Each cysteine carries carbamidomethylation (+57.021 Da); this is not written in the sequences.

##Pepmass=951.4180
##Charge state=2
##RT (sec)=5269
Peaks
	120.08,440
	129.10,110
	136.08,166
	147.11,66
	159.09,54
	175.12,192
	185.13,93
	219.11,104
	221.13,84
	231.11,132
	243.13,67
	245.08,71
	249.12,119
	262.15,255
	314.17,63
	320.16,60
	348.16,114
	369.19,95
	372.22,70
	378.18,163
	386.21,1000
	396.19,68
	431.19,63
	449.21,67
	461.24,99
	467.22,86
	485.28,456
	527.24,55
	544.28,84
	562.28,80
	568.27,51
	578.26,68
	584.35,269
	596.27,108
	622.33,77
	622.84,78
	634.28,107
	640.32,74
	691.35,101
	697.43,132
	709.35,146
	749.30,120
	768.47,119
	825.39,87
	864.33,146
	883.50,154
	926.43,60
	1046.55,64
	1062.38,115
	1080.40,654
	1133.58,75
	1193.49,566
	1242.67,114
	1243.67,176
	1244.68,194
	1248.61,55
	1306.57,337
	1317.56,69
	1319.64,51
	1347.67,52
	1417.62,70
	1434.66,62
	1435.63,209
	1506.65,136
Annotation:
mz,ion
175.12,y1 +R
262.15,y2 +S
634.28,y5 +EQD
749.30,y6 +D
864.33,y7 +D
1080.40,y9 +ES
1193.49,y10 +I
1306.57,y11 +L
1506.65,y13 +AE
249.12,b2 +FT
396.19,b3 +F
467.22,b4 +A
596.27,b5 +E
709.35,b6 +L
231.11,b2-H2O
378.18,b3-H2O
578.26,b5-H2O
691.35,b6-H2O
221.13,a2
568.27,a5
219.11,FA internal
243.13,EL internal
245.08,DE internal
314.17,AEL internal
320.16,TFA internal
348.16,FAE internal
461.24,FAEL internal
120.08,immonium F
Interpretation: FTFAELIESDDEQDSR (prob. 90%)
Mods: none | Matched intensity: 49% | Bond coverage: 11 of 15 | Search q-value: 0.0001 | Order not fixed by the main ion series: F1-T2, E8-S9, E12-D14

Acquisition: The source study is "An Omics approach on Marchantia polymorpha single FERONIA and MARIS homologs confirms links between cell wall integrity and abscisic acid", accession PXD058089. Organism of origin: Marchantia polymorpha. The sample: run type: fraction series; material: thallus with rhizoids; pooled conditions: Tak-1, Tak-2, Mpfer-1, Mpmri-1; extract: strong cation exchange fractionation; fraction: SCX fraction 8. Enzyme used for proteolysis: trypsin. Instrument: Q Exactive Plus; fragmentation: HCD.